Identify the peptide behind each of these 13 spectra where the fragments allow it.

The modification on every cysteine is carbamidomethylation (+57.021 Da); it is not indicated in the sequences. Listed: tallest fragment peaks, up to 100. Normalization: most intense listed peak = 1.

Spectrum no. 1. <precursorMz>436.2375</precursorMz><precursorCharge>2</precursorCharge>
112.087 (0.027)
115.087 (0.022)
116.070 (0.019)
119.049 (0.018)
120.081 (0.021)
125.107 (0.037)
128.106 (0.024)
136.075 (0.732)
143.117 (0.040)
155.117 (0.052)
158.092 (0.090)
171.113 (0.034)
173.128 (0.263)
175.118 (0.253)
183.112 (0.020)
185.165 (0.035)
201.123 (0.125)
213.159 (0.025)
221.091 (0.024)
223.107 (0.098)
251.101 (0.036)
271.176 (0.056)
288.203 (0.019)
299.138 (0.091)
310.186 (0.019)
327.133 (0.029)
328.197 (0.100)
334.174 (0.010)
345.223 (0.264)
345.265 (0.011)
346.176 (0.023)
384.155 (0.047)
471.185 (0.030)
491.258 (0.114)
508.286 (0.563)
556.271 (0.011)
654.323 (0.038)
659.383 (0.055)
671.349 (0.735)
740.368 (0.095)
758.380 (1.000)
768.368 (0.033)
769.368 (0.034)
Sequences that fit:
1. LSYYGLR (0.99)
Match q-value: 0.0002 | Protein match: DNA topoisomerase 2-beta (TOP2B, Q02880)
Ions assigned:
y1	175.118
y2	288.203
y3	345.223
y4	508.286
y5	671.349
y6	758.380
b2	201.123
y1-NH3	158.092
y2-NH3	271.176
y3-NH3	328.197
y4-NH3	491.258
y5-NH3	654.323
y6-H2O	740.368
b2-H2O	183.112
b3-H2O	346.176
a2	173.128
int(GL-CO)	143.117
int(GL)	171.113
int(YG)	221.091
int(SY-CO)	223.107
int(SY)	251.101
int(YY-CO)	299.138
int(YY)	327.133
int(YGL)	334.174
int(YYG)	384.155
int(SYYG)	471.185
immonium R-NH3	112.087
immonium Y	136.075

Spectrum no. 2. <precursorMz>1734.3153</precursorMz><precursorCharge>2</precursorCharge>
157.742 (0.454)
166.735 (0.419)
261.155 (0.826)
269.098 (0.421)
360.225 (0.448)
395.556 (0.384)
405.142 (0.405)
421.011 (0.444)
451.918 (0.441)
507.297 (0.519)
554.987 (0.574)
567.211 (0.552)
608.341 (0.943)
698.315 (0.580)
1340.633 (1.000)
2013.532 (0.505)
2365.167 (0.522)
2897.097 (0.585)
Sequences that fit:
1. EIIQQGPDWLELSEMTEQPDYDLETFVNK (0.60)
Ions assigned:
y2	261.155
y3	360.225
y4	507.297
y5	608.341
y11	1340.633

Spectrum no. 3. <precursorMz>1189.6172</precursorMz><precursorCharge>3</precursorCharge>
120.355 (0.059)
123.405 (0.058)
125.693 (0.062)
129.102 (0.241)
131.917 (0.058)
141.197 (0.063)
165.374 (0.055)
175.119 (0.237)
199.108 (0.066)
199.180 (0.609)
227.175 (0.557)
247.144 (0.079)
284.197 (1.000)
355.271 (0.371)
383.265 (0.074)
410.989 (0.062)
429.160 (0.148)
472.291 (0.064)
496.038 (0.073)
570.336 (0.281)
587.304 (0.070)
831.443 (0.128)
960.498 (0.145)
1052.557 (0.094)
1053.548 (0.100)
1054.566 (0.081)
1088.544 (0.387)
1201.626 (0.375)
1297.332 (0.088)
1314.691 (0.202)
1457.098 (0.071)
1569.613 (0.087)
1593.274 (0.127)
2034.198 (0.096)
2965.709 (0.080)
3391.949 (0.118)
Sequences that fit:
1. LIGVPESDVENGTKLENTLQDIIQENFPNLAR (0.90)
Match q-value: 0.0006 | Protein match: LINE-1 retrotransposable element ORF1 protein (L1RE1, Q9UN81)
Ions assigned:
y1	175.119
y5	570.336
y7	831.443
y8	960.498
y9	1088.544
y10	1201.626
y11	1314.691
b2	227.175
b3	284.197
b4	383.265
a2	199.180
a4	355.271
int(PESD)	429.160

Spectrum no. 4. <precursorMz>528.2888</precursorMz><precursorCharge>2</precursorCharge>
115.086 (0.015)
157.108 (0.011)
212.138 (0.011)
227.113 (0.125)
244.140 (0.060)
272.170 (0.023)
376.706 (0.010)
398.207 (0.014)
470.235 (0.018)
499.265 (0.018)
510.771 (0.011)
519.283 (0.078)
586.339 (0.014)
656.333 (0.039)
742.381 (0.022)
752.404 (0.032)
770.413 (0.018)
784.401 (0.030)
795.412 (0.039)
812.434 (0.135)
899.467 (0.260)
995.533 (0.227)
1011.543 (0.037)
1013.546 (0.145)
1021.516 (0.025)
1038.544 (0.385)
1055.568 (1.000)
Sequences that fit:
1. REAARAEPR (0.80)
2. SRPETGRPR (0.05)
Another sequence also explains some of the peaks.
Ions assigned for the first candidate:
y2	272.170
y7	770.413
y8	899.467
b7	784.401
y1-H2O	157.108
y7-H2O	752.404
y7-H2O++	376.706
parent-H2O++	519.283
parent	1055.568

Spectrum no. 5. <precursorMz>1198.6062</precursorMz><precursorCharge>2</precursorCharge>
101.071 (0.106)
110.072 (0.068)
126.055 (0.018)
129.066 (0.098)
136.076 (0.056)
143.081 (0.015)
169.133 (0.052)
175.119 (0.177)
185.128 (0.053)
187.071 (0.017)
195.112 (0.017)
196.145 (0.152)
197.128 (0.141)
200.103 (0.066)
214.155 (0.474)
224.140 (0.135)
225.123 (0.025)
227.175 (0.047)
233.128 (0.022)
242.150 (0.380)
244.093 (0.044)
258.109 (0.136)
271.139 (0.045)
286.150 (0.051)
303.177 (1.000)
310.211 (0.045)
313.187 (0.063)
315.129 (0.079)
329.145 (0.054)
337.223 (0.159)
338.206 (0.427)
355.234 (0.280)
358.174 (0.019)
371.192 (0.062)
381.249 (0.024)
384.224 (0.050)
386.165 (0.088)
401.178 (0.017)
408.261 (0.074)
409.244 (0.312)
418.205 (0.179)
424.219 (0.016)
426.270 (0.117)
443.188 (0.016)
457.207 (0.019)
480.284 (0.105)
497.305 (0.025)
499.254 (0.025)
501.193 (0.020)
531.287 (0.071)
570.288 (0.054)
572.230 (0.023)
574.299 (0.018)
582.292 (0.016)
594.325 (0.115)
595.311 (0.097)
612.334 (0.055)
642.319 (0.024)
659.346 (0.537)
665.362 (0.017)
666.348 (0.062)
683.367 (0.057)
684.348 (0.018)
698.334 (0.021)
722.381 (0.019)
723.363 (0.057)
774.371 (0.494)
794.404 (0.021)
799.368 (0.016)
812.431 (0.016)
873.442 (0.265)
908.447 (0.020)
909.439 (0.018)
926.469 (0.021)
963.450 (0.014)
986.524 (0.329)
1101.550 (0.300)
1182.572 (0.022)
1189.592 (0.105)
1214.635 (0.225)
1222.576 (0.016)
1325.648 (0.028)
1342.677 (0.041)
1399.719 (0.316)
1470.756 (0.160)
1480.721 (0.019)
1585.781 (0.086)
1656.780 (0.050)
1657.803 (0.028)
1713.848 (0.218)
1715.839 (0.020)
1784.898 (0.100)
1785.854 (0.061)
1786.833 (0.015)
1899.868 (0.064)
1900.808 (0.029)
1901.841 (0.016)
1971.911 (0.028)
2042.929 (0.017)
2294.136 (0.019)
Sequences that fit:
1. QILAADAGADAGQLDLVDQIDQR (0.99)
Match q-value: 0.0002 | Protein match: Zinc finger and BTB domain-containing protein 7A (ZBTB7A, O95365)
Ions assigned:
y1	175.119
y2	303.177
y3	418.205
y4	531.287
y5	659.346
y6	774.371
y7	873.442
y8	986.524
y9	1101.550
y10	1214.635
y12	1399.719
y13	1470.756
y14	1585.781
y16	1713.848
b2	242.150
b3	355.234
b4	426.270
b5	497.305
b6	612.334
b7	683.367
b13	1182.572
y2-NH3	286.150
y3-NH3	401.178
y5-NH3	642.319
b2-H2O	224.140
b2-NH3	225.123
b3-H2O	337.223
b3-NH3	338.206
b4-H2O	408.261
b4-NH3	409.244
b5-NH3	480.284
b6-H2O	594.325
b6-NH3	595.311
b7-H2O	665.362
b7-NH3	666.348
b8-H2O	722.381
b8-NH3	723.363
b9-NH3	794.404
b10-H2O	908.447
b10-NH3	909.439
a1	101.071
a2	214.155
parent-H2O++	1189.592
int(AG)	129.066
int(AA)	143.081
int(LA)	185.128
int(AD)	187.071
int(AGA)	200.103
int(IL)	227.175
int(DQ)	244.093
int(AAD)	258.109
int(ADAG)	315.129
int(AADA)	329.145
int(LAAD)	371.192

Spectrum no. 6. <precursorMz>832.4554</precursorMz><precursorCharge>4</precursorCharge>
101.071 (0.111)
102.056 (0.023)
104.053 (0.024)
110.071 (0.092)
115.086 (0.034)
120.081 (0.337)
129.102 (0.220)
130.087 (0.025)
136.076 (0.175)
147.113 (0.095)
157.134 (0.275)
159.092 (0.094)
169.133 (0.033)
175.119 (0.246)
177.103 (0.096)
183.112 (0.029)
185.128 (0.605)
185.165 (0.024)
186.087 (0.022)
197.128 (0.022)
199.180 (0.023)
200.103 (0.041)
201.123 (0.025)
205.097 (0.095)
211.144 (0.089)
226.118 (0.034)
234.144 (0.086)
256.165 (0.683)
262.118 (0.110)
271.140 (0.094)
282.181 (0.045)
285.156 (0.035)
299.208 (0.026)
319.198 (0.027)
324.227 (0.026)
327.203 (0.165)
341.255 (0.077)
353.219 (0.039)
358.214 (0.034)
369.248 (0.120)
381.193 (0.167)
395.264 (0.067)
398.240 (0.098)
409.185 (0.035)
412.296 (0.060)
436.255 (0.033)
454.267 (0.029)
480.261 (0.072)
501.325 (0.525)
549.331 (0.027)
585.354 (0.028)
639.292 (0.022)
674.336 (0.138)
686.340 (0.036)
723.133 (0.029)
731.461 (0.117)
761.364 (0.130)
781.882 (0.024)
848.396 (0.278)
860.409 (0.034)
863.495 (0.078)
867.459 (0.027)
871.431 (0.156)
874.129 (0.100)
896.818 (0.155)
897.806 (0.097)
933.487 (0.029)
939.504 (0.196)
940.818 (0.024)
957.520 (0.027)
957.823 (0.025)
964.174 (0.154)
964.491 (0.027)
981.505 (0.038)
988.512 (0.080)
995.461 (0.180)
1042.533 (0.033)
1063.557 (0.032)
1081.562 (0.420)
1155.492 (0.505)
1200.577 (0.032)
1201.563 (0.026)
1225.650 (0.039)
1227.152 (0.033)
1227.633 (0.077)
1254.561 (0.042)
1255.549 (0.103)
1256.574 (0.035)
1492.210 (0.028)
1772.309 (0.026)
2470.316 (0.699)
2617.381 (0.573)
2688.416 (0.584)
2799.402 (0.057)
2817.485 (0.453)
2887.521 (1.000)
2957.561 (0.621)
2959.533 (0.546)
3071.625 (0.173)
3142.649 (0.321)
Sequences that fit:
1. LAALAAQAFPERPHENAQLELVLEVDGLRR (0.90)
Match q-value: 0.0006 | Protein match: Tripartite motif-containing protein 3 (TRIM3, O75382)
Ions assigned:
y1	175.119
y4	501.325
y6++	358.214
y10++	585.354
y21	2470.316
y22	2617.381
y23	2688.416
y23+++	896.818
y24+++	939.504
y25	2887.521
y27	3071.625
y28	3142.649
b2	185.128
b3	256.165
b4	369.248
y21-NH3++	1227.152
a2	157.134
a4	341.255
int(NA)	186.087
int(AQ)	200.103
int(AAQ)	271.140
int(AALA)	327.203
immonium Q	101.071
immonium E	102.056
immonium H	110.071
immonium F	120.081

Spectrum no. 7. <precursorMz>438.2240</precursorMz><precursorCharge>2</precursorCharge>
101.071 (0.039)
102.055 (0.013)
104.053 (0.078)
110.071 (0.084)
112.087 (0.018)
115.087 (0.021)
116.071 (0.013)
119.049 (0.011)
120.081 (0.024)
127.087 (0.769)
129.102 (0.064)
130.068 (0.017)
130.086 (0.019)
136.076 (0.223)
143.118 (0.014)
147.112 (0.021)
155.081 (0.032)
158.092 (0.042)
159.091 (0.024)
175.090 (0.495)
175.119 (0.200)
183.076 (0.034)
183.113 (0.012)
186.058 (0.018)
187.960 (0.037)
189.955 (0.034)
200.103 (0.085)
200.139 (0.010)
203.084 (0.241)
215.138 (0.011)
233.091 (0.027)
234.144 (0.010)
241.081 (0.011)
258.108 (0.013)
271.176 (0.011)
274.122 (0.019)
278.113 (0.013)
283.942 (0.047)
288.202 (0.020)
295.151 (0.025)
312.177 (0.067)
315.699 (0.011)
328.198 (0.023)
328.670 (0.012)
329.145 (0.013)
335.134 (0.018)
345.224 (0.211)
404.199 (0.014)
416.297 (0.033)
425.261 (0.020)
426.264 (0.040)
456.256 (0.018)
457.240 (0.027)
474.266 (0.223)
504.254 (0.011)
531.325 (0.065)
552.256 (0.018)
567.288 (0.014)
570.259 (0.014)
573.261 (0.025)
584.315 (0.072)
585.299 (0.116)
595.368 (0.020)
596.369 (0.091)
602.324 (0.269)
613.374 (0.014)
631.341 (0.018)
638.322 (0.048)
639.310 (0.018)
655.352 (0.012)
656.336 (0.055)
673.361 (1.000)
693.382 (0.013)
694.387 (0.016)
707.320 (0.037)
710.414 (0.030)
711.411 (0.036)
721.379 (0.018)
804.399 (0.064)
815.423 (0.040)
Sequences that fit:
1. AMAQEGLR (0.99)
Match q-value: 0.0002 | Protein match: Nck-associated protein 1-like (NCKAP1L, P55160)
Ions assigned:
y1	175.119
y2	288.202
y3	345.224
y4	474.266
y5	602.324
y6	673.361
y7	804.399
b2	203.084
b3	274.122
y1-NH3	158.092
y2-NH3	271.176
y3-NH3	328.198
y4-H2O	456.256
y4-NH3	457.240
y5-H2O	584.315
y5-NH3	585.299
y6-H2O	655.352
y6-NH3	656.336
y6-NH3++	328.670
a2	175.090
int(AQ)	200.103
int(QE)	258.108
int(AQE)	329.145
immonium Q	101.071
immonium E	102.055
immonium M	104.053
immonium R-NH3	112.087

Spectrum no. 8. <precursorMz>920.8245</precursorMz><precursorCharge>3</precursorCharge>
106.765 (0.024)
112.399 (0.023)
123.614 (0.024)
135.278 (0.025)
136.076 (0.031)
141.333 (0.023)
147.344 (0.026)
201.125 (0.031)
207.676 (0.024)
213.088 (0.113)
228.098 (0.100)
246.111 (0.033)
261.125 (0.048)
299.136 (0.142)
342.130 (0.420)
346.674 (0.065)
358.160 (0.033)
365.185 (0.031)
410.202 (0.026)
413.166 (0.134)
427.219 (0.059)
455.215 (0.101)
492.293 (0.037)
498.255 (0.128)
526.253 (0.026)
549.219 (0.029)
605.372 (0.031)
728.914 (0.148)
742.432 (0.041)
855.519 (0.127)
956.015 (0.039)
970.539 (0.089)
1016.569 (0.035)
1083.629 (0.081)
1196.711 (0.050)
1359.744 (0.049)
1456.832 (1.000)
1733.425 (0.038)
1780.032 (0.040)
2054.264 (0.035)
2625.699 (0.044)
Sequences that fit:
1. SGTAYSLVAPDEIPYLLDLHLFLGR (0.90)
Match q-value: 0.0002 | Protein match: ATP-dependent RNA helicase DDX54 (DDX54, Q8TDD1)
Ions assigned:
y4	492.293
y5	605.372
y6	742.432
y7	855.519
y8	970.539
y9	1083.629
y10	1196.711
y12	1456.832
y12++	728.914
y16++	956.015
b3	246.111
b3-H2O	228.098
b4-H2O	299.136
b6-H2O	549.219
int(SL)	201.125
int(PD)	213.088
int(PY)	261.125
int(PDE)	342.130
int(DEI)	358.160
int(APDE)	413.166
int(PDEI)	455.215
immonium Y	136.076

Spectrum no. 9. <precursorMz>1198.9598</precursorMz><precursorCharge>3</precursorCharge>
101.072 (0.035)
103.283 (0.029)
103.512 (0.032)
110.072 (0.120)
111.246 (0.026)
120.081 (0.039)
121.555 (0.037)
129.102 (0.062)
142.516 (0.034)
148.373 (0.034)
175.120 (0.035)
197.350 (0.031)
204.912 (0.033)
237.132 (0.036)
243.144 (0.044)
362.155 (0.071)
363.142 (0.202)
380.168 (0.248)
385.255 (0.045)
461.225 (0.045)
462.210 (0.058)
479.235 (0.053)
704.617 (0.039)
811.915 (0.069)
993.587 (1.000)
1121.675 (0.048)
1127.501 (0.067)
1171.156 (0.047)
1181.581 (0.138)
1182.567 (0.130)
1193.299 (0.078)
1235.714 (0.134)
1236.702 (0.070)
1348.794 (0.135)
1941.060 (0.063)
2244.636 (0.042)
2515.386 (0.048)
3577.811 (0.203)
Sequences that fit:
1. QNHVTADDFVQTSVIGSNGYILNKPALQAQPLR (0.90)
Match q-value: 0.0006 | Protein match: Histone-lysine N-methyltransferase EHMT1 (EHMT1, Q9H9B1)
Ions assigned:
y1	175.120
y3	385.255
y9	993.587
y10	1121.675
y11	1235.714
y12	1348.794
b3	380.168
b4	479.235
b10	1127.501
b3-H2O	362.155
b3-NH3	363.142
b4-H2O	461.225
b4-NH3	462.210
a1	101.072
parent-NH3+++	1193.299
int(HV)	237.132
int(NK)	243.144
immonium H	110.072
immonium F	120.081

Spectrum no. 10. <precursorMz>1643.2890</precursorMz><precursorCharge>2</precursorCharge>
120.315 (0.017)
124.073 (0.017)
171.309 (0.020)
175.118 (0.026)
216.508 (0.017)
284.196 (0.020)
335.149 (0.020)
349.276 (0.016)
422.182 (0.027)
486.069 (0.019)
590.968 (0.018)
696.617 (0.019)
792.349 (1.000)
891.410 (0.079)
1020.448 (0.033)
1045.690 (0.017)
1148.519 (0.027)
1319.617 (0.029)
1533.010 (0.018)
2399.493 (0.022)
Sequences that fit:
1. GILSSQAEGLANGPDVLETDGLQEVPLCSCR (0.90)
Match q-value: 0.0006 | Protein match: Histone-lysine N-methyltransferase EHMT1 (EHMT1, Q9H9B1)
Ions assigned:
y1	175.118
y2	335.149
y3	422.182
y6	792.349
y7	891.410
y8	1020.448
y9	1148.519
b3	284.196

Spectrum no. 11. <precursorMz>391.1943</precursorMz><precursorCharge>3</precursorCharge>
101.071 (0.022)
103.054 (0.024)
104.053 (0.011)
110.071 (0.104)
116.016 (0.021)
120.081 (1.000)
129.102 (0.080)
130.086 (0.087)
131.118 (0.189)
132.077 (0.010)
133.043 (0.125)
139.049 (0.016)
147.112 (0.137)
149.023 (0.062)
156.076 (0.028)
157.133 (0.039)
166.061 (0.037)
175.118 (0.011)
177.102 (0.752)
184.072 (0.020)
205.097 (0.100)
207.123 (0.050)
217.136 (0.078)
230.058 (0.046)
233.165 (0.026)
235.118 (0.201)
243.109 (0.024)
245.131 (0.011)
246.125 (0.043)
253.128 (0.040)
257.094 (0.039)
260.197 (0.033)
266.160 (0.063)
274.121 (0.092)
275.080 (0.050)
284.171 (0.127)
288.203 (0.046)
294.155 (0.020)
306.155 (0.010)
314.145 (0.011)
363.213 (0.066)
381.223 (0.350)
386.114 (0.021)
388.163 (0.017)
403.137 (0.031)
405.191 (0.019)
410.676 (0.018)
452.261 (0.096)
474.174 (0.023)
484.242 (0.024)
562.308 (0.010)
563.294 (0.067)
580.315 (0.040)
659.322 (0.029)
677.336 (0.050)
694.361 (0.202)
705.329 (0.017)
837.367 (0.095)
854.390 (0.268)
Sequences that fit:
1. GFLCNQAPHK (0.99)
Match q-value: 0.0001 | Protein match: DNA dC->dU-editing enzyme APOBEC-3G (APOBEC3G, Q9HC16)
Ions assigned:
y1	147.112
y2	284.171
y3	381.223
y4	452.261
y5	580.315
y6	694.361
y7	854.390
y8++	484.242
b2	205.097
y1-H2O	129.102
y1-NH3	130.086
y2-H2O	266.160
y3-H2O	363.213
y5-NH3	563.294
y6-NH3	677.336
y7-NH3	837.367
a2	177.102
int(PH-CO)	207.123
int(PH)	235.118
int(NQ)	243.109
int(LC-CO)	246.125
int(LC)	274.121
int(CN)	275.080
int(APH)	306.155
int(NQA)	314.145
int(LCN)	388.163
int(CNQ)	403.137
int(CNQA)	474.174
immonium Q	101.071
immonium H	110.071
immonium F	120.081
immonium C(cam)	133.043

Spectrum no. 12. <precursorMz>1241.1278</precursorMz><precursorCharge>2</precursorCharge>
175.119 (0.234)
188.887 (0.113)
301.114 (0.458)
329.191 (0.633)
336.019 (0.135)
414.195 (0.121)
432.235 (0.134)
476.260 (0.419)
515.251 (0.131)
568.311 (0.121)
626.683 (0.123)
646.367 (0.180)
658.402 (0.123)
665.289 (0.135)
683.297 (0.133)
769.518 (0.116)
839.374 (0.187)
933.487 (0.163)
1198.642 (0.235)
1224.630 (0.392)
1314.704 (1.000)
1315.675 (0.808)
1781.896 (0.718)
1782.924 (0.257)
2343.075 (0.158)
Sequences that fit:
1. GENITNAPELQPNAVTWGIFPGR (0.90)
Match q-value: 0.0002 | Protein match: Methylenetetrahydrofolate reductase (NADPH) (MTHFR, P42898)
Ions assigned:
y1	175.119
y3	329.191
y4	476.260
y6	646.367
y8	933.487
y12	1314.704
b3	301.114
b4	414.195
b5	515.251
b7-NH3	683.297

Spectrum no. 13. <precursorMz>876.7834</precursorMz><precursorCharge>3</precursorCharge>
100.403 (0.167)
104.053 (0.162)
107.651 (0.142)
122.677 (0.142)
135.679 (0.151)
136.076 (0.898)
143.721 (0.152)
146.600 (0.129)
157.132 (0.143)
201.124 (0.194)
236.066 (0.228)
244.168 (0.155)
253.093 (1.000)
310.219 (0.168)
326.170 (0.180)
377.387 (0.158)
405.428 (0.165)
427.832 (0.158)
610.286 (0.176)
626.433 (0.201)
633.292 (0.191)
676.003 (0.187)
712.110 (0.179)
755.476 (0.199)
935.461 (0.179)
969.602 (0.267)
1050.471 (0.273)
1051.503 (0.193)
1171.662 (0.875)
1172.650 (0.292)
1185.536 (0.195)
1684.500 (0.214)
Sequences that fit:
1. DHPFPIDIDYMISDTLELLRPK (0.90)
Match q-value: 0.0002 | Protein match: Regulator of nonsense transcripts 2 (UPF2, Q9HAU5)
Ions assigned:
y2	244.168
y5	626.433
y6	755.476
y8	969.602
y10	1171.662
b2	253.093
b8	935.461
b9	1050.471
int(IS)	201.124
int(PID)	326.170
immonium M	104.053
immonium Y	136.076

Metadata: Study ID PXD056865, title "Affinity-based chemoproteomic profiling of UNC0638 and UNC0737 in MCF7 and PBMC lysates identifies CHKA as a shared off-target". The sample comes from Homo sapiens. Affinity-based chemoproteomics was used to find protein targets of the G9a/GLP inhibitor UNC0638 and its inactive control UNC0737. A biotinylated UNC0638 analogue on streptavidin beads enriched binders from MCF7 or PBMC lysates pre-incubated with DMSO, UNC0638 or UNC0737 as competitors. Lysates competed with 20 µM compound or DMSO, enriched on UNC0965 streptavidin beads, eluted, reduced, alkylated, precipitated, trypsin digested, SPE desalted; nano-UPLC EASY-spray C18, 60 min gradient, Q Exactive DDA top15 HCD, label-free quantification. The protease here was trypsin. The mass spectrometer used for acquisition was Q Exactive. The software merged each recognised isotope cluster into one peak at charge 1.